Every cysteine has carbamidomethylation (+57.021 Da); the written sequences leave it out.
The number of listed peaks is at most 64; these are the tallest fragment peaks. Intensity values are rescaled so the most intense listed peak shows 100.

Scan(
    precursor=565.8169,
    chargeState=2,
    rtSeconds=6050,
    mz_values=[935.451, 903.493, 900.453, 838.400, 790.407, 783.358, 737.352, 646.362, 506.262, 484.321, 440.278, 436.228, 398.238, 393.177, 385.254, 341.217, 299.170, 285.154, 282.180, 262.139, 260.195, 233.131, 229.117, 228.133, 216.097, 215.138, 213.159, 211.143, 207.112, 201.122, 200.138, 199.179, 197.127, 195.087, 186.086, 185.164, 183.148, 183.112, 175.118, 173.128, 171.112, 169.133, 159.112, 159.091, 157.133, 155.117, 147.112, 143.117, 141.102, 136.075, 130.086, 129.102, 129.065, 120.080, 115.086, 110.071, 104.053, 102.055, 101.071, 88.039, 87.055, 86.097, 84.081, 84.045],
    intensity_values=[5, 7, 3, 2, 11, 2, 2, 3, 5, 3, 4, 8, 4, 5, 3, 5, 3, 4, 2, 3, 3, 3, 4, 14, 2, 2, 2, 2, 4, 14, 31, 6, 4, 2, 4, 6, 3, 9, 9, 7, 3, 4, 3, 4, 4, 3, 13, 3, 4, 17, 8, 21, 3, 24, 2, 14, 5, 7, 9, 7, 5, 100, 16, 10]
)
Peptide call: NLIGQVIMDK
Certainty: confident, 99%
Molecular formula: C49H87N13O15S; Matched intensity: 60%; Protein match: tRNA (guanine(37)-N1)-methyltransferase (TRMT5, A0A671WLF5); Neutral mass: 1129.619 Da; Order taken from the database: N1-L2, Q5-V6
Assignments: 84.045: imm Q-NH3 | 84.081: imm K-NH3 | 86.097: imm L/I | 87.055: a1 | 88.039: imm D | 101.071: imm Q | 104.053: imm M | 129.102: y1-H2O | 130.086: y1-NH3 | 143.117: IG-CO internal | 147.112: y1 | 171.112: IG internal | 185.164: VI-CO internal | 186.086: GQ internal | 200.138: a2 | 213.159: VI internal | 228.133: b2 | 262.139: y2 | 285.154: GQV internal | 299.170: IGQ internal | 341.217: b3 | 393.177: y3 | 398.238: b4 | 506.262: y4 | 790.407: y7 | 903.493: y8

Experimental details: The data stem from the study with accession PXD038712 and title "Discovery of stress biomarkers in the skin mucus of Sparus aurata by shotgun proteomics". The origin of the sample is Sparus aurata. Enzymatic digestion was performed using trypsin. Recorded on Q Exactive.